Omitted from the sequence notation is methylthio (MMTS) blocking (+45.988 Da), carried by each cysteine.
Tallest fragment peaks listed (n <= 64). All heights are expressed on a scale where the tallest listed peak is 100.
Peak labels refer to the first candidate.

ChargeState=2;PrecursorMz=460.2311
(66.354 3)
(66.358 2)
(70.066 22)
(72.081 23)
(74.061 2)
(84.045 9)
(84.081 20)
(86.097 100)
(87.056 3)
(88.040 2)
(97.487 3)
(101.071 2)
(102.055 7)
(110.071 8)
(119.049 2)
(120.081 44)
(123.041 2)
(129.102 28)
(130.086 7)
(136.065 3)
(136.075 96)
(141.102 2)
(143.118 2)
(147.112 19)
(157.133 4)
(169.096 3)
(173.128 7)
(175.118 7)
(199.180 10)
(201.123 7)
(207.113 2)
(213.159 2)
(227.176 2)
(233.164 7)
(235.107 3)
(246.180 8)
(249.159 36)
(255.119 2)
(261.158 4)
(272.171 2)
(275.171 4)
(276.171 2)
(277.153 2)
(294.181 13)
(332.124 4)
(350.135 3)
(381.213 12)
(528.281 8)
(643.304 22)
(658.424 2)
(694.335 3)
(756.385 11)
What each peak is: 147.112: y1 +K | 294.181: y2 +F | 381.213: y3 +S | 528.281: y4 +F | 643.304: y5 +D | 756.385: y6 +L | 277.153: b2 +YL | 129.102: y1-H2O | 130.086: y1-NH3 | 276.171: y2-H2O | 249.159: a2 | 207.113: internal-FS-CO | 235.107: internal-FS | 332.124: internal-DFS-H2O | 350.135: internal-DFS | 84.081: imm. K-NH3 | 86.097: imm. L/I | 88.040: imm. D | 120.081: imm. F | 136.075: imm. Y
Top hit: YLDFSFK
Certainty: 99%
Modifications: none
From protein: Intermembrane lipid transfer protein VPS13 (VPS13, Q07878)
Location: 1398-1404
Organism: Saccharomyces cerevisiae
Order not fixed by the main ion series: none

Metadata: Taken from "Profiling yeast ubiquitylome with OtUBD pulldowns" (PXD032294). The biological material was derived from Saccharomyces cerevisiae. Sample details: material: whole cell lysate, affinity pulldown eluate; medium: YPD; time: mid-exponential phase. For digestion, trypsin was used. For these measurements the instrument was Q Exactive.